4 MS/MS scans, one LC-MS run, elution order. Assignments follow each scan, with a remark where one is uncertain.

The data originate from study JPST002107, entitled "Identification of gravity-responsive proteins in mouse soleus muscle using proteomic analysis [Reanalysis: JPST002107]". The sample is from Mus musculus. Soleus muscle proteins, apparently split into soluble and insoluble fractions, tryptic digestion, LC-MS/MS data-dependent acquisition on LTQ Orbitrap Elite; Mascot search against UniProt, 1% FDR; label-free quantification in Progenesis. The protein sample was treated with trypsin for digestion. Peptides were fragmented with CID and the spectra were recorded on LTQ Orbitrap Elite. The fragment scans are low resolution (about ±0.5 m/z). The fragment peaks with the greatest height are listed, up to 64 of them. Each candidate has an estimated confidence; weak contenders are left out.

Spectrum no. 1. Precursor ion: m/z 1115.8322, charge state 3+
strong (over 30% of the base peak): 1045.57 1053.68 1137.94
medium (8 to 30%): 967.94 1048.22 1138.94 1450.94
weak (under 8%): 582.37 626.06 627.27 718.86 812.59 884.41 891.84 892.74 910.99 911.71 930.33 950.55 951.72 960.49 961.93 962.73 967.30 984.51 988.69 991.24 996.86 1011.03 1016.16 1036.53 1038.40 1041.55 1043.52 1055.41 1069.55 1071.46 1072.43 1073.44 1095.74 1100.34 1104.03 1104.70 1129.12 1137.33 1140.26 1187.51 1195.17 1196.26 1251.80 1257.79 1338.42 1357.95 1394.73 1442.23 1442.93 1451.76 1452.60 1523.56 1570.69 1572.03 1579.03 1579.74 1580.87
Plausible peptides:
* GMP[Oxidation]GSP[Oxidation]GGP[Oxidation]GNDGKPGP[Oxidation]P[Oxidation]GSQGESGRP[Oxidation]GP[Oxidation]PGPSGPR | 0.15
* GM[Oxidation]P[Oxidation]GSP[Oxidation]GGPGNDGKPGP[Oxidation]P[Oxidation]GSQGESGRP[Oxidation]GPP[Oxidation]GPSGPR | 0.15
* anything else | 0.70
Too few site-determining ions to place the modification firmly.
Ion assignments (top candidate):
950.55: y10
626.06: y13²⁺
967.94: y20²⁺
1137.94: y24²⁺
1195.17: y25²⁺
1450.94: y31²⁺
1072.43: b12
1048.22: b23²⁺
951.72: y10 isotope
1073.44: b12 isotope

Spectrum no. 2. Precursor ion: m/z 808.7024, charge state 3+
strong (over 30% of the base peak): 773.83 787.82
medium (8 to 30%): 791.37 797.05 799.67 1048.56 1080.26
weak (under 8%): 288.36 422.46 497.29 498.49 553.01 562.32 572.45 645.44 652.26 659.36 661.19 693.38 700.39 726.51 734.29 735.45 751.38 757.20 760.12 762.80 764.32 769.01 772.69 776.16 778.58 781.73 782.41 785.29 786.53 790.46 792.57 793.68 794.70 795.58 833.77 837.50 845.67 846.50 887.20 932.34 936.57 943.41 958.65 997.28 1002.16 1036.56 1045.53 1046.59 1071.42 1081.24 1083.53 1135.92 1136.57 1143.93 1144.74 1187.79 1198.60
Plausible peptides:
* HQGVMVGM[Oxidation]GQK[Carbamidomethyl]DSYVGDEAQSK | 0.65
* anything else | 0.35
Ion assignments:
562.32: y5
734.29: y7
1083.53: y10
1198.60: y11
936.57: y17²⁺
1002.16: y18²⁺
1080.26: y20²⁺
652.26: b6
787.82: b14-H2O²⁺ or b14-NH3²⁺
735.45: y7 isotope

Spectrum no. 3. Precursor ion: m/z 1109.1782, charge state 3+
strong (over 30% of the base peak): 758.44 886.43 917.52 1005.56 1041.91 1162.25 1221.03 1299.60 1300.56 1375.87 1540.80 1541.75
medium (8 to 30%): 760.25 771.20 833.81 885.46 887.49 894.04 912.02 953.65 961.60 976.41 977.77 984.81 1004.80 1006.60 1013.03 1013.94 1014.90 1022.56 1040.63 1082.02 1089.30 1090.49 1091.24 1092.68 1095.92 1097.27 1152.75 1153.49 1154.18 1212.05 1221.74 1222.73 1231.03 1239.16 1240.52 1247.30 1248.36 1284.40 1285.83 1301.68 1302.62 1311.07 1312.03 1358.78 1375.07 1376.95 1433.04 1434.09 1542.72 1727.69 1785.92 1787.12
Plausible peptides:
* GFSGLDGAKGDAGPAGPKGEP[Oxidation]GSP[Oxidation]GENGAP[Oxidation]GQMGPR | 0.25
* GFSGLDGAKGDAGPAGP[Oxidation]KGEPGSP[Oxidation]GENGAP[Oxidation]GQMGPR | 0.05
* anything else | 0.70
Too few site-determining ions to place the modification firmly.
Ion assignments (top candidate):
758.44: y7
886.43: y9
1299.60: y13
984.81: y20²⁺
1013.03: y21²⁺
1097.27: y23²⁺
1247.30: y27²⁺
1311.07: y28²⁺
1375.07: y30²⁺
917.52: y30³⁺
1005.56: b11
1358.78: b16
885.46: b20²⁺
1013.94: b23²⁺
1221.03: b27²⁺
961.60: b22-H2O²⁺
887.49: y9 isotope
1006.60: b11 isotope
1300.56: y13 isotope

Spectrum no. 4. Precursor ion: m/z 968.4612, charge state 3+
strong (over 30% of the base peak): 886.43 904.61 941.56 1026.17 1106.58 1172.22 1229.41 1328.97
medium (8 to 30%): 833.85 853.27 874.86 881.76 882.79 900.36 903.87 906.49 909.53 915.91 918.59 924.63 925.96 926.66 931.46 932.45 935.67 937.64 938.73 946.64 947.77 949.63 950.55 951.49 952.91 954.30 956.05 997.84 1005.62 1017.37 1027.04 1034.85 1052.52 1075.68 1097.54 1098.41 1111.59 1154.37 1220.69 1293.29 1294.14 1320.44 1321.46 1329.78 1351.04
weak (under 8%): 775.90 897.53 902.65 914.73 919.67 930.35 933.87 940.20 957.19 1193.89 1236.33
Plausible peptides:
* VFAENMC[Carbamidomethyl]GLSEDATMTKESAVIAKDGK picked at isotope +1 | 0.50
* anything else | 0.50
Ion assignments:
897.53: y17²⁺
997.84: y19²⁺
1026.17: y20²⁺
1293.29: y24²⁺
1328.97: y25²⁺
886.43: y25³⁺